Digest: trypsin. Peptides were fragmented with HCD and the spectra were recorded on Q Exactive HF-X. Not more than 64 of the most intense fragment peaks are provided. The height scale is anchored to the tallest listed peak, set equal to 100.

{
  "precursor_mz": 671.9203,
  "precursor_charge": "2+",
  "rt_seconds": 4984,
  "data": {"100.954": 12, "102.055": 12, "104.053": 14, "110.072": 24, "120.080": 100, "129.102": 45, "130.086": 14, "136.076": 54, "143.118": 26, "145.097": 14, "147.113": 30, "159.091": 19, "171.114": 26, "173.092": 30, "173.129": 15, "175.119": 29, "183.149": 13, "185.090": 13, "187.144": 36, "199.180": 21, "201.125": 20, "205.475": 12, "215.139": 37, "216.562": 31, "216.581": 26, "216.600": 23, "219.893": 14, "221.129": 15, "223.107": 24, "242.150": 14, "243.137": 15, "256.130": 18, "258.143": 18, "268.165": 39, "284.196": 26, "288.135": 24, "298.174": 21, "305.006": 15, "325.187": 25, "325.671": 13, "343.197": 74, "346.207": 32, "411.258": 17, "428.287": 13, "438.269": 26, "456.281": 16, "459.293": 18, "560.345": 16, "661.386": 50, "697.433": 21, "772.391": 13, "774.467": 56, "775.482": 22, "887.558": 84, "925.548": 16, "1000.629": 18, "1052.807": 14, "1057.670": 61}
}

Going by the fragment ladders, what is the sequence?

Precursor record: m/z 671.9203 | charge 2+ | neutral mass 1341.826 Da.

The y series goes from the C-terminus, and its starting value is water plus a proton (19.018):
y1 147.113: +128.095 = K
y3 346.207: +199.094 = tentatively A + Q, order unknown
y4 459.293: +113.086 = L/I
y5 560.345: +101.052 = T
y6 661.386: +101.041 = T
y7 774.467: +113.081 = L/I
y8 887.558: +113.091 = L/I
y9 1000.629: +113.071 = L/I
y10 1057.670: +57.041 = G
From: last y ion; to: whole peptide (MH+); difference: 285.16 = tentatively E + R, or V + W, order unknown

b ladder, read from the N-terminal end, beginning with a proton (1.007):
b2 173.092: +172.085 = tentatively A + T, order unknown
b4 343.197: +170.105 = tentatively A + V, or G + L/I, order unknown
b5 456.281: +113.084 = L/I

b 173.092 plus y 1057.670 differs from the neutral mass plus two protons by 113.08 = L/I

That gives <gap 172.085>LGLLLTTL<gap 199.094>K; these steps do not settle the rest. L stands for leucine or isoleucine, which have the same mass.

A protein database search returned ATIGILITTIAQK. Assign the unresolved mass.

172.085 Da is AT, whose residues add up to 172.085.
199.094 Da is AQ, whose residues add up to 199.096.
Peptide mass: 1341.823 Da (calculated).

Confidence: 0.99
Fragment matches: {"147.113": "y1", "346.207": "y3", "459.293": "y4", "560.345": "y5", "661.386": "y6", "774.467": "y7", "887.558": "y8", "1000.629": "y9", "1057.670": "y10", "173.092": "b2", "343.197": "b4", "456.281": "b5", "129.102": "y1-H2O", "130.086": "y1-NH3", "258.143": "y2-NH3", "268.165": "b3-H2O", "325.187": "b4-H2O", "438.269": "b5-H2O", "145.097": "a2", "428.287": "a5", "143.118": "int IG-CO", "171.114": "int IG", "187.144": "int TI-CO", "215.139": "int TI", "284.196": "int IGI"}